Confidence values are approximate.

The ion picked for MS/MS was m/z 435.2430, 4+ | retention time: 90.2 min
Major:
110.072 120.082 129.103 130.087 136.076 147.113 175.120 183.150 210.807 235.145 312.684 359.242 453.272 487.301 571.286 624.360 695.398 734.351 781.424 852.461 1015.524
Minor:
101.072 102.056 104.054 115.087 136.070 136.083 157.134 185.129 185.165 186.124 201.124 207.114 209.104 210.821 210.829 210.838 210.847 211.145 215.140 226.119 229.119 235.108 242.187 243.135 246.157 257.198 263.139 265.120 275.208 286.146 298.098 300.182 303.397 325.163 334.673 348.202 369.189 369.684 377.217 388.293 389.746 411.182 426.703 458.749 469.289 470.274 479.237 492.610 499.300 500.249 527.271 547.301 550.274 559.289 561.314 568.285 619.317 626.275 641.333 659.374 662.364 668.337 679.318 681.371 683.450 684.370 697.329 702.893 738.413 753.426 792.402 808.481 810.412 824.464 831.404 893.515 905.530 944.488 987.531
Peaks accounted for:
mz,ion
101.072,imm. Q
110.072,imm. H
136.076,imm. Y
157.134,int. AL-CO
175.120,y1
183.150,int. PL-CO
185.129,int. AL
201.124,int. LD-CO
207.114,int. YA-CO
209.104,int. AH
211.145,int. PL
229.119,int. LD
235.108,int. YA
235.145,a2
246.157,y2
263.139,b2
312.684,y5++
348.202,y6++
359.242,y3
369.189,int. RDP
453.272,y8++
469.289,y4-H2O
470.274,y4-NH3
487.301,y4
492.610,y13+++
500.249,int. LDRD
547.301,int. PLAHQ
624.360,y5
695.398,y6
702.893,y12++
738.413,y13++
808.481,y7
905.530,y8
Best hit: VYALDRDPLAHQLAR
Match probability: 0.99
Chemical formula: C77H124N24O22
Calculated mass: 1736.9322 Da
Precursor mass error: +6.1 ppm
Explained intensity: 50%
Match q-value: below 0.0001
From protein: Probable methyltransferase-like protein 15 homolog (CG14683, Q9VGY5)
Protein's organism: Drosophila melanogaster
Observed mass: 1736.943 Da
Order not shown by the fragments: V1-Y2, L4-D7

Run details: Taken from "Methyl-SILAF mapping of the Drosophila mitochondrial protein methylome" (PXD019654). The sample analysed here came from Drosophila melanogaster. Peptides were generated by digestion with trypsin. Note that fragmentation was by HCD.